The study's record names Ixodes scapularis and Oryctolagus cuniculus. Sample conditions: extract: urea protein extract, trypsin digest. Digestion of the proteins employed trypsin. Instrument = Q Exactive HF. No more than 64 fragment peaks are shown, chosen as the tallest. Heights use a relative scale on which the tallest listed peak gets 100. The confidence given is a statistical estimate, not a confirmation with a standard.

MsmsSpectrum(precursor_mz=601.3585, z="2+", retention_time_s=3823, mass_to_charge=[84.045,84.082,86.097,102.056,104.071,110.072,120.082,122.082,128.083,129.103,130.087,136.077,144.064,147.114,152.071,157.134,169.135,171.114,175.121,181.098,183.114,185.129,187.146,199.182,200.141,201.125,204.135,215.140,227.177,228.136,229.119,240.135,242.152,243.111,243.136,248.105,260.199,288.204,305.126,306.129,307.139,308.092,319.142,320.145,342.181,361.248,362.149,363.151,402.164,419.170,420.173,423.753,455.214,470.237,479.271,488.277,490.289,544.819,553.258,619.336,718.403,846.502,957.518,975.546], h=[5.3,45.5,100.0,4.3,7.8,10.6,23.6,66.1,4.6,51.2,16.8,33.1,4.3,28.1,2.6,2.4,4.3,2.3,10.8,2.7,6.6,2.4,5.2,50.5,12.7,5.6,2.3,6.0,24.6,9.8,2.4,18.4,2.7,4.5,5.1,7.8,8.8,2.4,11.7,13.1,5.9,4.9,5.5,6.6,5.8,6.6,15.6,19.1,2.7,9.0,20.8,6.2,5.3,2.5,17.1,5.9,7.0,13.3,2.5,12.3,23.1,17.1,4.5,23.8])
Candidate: ILEKVEETIK [high]
Mods: none; Calculated mass: 1200.6966 Da; Precursor error: +4.9 ppm; Matched intensity: 56%; Backbone bonds with an ion: 9 of 9; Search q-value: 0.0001; Source protein: Heat shock 70 kDa protein cognate 4 (8027107, B7PAR6); Protein positions: 570-579; Order not shown by the fragments: none
Peak annotations: 86.097 immonium L/I, 129.103 y1-H2O, 199.182 a2, 84.082 immonium K-NH3, 147.114 y1, 227.177 b2, 975.546 y8, 718.403 y6, 846.502 y7, 479.271 y8-H2O 2+, 130.087 y1-NH3, 544.819 y9 2+, 619.336 y5, 260.199 y2, 490.289 y4, 361.248 y3, 423.753 y7 2+, 215.140 internal TI, 488.277 y8 2+, 201.125 internal VE-CO, 84.045 immonium E-H2O, 187.146 internal TI-CO, 243.136 internal LE, 102.056 immonium E, 229.119 internal VE